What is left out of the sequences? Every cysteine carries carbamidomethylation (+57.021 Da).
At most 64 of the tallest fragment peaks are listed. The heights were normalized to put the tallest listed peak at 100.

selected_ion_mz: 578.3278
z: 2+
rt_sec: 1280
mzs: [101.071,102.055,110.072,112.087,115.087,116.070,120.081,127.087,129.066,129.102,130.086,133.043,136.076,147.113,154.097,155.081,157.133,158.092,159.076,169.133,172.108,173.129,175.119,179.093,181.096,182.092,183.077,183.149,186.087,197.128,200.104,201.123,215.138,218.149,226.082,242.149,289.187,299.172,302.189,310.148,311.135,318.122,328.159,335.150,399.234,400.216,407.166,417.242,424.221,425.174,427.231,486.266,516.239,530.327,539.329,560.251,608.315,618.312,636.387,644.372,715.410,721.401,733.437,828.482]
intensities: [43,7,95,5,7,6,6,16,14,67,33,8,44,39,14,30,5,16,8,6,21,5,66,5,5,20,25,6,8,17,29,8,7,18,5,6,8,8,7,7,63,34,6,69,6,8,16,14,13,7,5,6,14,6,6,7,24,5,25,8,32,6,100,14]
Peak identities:
147.113  y1
218.149  y2
289.187  y3
417.242  y4
530.327  y5
644.372  y6
715.410  y7
828.482  y8
200.104  b2
328.159  b3
129.102  y1-H2O
130.086  y1-NH3
201.123  y2-NH3
399.234  y4-H2O
400.216  y4-NH3
182.092  b2-H2O
183.077  b2-NH3
310.148  b3-H2O
311.135  b3-NH3
424.221  b4-NH3
608.315  b6-H2O
721.401  b7-H2O
101.071  a1
172.108  a2
299.172  int LAN
427.231  int QLAN
First choice: QAQLANIQAAK
ID confidence: almost certain, 99%
PTMs: none | Monoisotopic mass: 1154.6408 Da | Explained intensity: 43% | Backbone bonds with an ion: 9 of 10 | Organism: Phaeodactylum tricornutum | Observed mass: 1154.641 Da

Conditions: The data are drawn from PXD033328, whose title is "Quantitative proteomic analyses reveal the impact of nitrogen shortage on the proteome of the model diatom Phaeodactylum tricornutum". The sample under study is from Phaeodactylum tricornutum. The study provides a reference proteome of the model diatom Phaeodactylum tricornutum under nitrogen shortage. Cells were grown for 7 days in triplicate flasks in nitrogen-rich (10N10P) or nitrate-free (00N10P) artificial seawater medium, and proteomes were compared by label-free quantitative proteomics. The sample: strain: Pt1 CCMP2561; material: cells; time: 7 days. Proteolysis: trypsin. Spectra from Q Exactive HF, fragmentation method HCD.